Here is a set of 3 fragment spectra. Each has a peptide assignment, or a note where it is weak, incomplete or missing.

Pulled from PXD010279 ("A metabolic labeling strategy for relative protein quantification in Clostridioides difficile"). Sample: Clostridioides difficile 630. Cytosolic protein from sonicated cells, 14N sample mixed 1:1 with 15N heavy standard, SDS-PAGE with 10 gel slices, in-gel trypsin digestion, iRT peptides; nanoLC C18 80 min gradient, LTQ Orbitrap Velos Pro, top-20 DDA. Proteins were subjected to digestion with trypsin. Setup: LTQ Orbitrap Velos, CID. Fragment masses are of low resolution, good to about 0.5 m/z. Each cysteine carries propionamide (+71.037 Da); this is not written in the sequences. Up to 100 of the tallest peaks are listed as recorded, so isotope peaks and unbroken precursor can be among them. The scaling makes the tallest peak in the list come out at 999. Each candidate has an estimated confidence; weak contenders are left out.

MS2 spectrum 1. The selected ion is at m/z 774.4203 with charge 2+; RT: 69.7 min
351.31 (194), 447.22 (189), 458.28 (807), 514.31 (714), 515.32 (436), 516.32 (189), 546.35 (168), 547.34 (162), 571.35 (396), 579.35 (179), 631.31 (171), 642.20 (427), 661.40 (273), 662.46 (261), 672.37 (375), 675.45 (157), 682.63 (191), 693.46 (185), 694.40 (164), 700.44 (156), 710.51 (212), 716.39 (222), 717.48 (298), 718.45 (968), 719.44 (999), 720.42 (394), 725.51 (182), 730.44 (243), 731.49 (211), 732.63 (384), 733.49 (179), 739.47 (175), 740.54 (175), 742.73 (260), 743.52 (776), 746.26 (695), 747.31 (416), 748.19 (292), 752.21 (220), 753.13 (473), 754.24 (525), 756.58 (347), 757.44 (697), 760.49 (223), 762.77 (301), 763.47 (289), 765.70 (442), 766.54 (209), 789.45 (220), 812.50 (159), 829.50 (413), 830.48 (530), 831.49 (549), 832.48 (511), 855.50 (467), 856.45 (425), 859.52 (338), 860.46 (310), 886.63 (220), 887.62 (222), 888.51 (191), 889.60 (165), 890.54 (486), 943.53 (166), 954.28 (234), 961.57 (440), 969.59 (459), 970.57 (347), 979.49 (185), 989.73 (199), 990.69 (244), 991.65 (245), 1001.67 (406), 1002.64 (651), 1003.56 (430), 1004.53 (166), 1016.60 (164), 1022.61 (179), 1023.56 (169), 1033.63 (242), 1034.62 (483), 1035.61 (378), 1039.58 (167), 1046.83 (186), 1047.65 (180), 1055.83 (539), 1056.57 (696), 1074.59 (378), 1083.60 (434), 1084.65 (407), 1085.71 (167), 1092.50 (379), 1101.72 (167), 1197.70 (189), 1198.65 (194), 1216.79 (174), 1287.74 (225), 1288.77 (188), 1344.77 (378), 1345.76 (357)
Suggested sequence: M(ox)IADVGLLGFPNVGK as its M+1 isotope
Probability correct: 90%
Calculated monoisotopic mass: 1545.8225 Da
Bonds covered: 6 of 14
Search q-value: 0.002
Precursor neutral mass: 1546.826 Da (M+1 peak)
Fragment assignments: 447.22 [b4], 514.31 [y5], 546.35 [b5], 661.40 [y6], 700.44 [y14^2 or y7-18], 716.39 [b7], 718.45 [y7], 829.50 [b8], 831.49 [y8], 886.63 [b9], 1001.67 [y10], 1033.63 [b10], 1197.70 [y12-18], 1198.65 [y12-17]

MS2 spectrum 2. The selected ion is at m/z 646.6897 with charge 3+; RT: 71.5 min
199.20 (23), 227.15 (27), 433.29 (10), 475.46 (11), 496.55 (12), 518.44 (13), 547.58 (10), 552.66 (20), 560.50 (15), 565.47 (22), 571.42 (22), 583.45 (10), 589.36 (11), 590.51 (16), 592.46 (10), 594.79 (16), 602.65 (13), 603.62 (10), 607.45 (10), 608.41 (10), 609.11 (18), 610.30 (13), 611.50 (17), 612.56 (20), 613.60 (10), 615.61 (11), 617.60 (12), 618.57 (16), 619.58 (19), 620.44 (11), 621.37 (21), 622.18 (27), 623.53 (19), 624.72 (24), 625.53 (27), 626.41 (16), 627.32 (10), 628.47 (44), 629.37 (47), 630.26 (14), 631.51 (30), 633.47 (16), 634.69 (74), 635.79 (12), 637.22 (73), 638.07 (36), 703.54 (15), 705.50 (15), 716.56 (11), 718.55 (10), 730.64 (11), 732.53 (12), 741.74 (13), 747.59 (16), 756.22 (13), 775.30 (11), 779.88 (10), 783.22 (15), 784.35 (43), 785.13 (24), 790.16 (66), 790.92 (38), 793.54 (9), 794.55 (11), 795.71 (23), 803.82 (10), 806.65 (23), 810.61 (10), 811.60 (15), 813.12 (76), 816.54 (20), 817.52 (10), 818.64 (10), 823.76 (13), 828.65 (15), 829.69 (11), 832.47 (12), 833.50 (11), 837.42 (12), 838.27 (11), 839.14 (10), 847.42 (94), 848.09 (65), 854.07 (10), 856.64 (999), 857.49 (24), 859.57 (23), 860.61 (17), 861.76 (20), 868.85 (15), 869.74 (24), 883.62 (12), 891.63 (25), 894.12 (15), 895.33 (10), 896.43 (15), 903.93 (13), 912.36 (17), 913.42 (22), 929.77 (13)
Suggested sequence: LISGGTDN(deam)HLILLDLTNK
Probability correct: 85%
Calculated monoisotopic mass: 1937.0470 Da
Mass error: +0.2 ppm
Bonds covered: 3 of 17
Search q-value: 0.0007
Precursor neutral mass: 1937.047 Da
Fragment assignments: 199.20 [a2], 227.15 [b2], 784.35 [y14^2], 813.12 [y15^2], 847.42 [y16-18^2], 856.64 [y16^2]

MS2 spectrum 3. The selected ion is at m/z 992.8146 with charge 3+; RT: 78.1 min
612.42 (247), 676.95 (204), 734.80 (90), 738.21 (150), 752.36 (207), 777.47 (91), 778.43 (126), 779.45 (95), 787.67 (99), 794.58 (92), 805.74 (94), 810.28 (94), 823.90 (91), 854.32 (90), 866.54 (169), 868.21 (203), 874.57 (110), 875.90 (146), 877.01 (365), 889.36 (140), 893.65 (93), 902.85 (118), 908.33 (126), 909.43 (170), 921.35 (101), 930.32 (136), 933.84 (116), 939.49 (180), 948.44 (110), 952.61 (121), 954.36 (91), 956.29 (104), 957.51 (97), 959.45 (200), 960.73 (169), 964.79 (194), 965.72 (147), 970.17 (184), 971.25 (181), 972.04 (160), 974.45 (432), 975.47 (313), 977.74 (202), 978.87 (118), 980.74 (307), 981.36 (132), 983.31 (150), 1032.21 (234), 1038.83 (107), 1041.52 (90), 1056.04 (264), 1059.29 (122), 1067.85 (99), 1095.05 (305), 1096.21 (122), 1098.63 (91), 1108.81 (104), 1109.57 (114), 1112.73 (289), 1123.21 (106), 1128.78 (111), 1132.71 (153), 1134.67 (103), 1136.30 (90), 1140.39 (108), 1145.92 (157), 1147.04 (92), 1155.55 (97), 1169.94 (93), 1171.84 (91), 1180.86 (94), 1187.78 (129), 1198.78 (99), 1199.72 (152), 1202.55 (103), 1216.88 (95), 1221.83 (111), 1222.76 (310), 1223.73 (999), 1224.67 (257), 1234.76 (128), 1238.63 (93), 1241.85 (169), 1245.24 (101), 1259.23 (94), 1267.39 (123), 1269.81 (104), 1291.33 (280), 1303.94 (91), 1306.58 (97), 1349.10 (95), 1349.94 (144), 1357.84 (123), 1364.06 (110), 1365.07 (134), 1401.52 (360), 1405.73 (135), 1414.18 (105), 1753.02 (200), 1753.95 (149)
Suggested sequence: TLDIGGDKELSYLSMEPEMNPFLGYR as its M+1 isotope
Probability correct: 80%
Precursor neutral mass: 2975.422 Da (M+1 peak)
Fragment assignments: 752.36 [y6], 866.54 [y7], 877.01 [b16^2], 1112.73 [b20^2 or b11-17], 1223.73 [y10], 1224.67 [y10 13C], 1234.76 [b22^2], 1238.63 [y21^2], 1267.39 [y22^2], 1291.33 [b23^2], 1401.52 [b25^2], 1405.73 [b13], 1753.02 [b16], 1753.95 [b16 13C]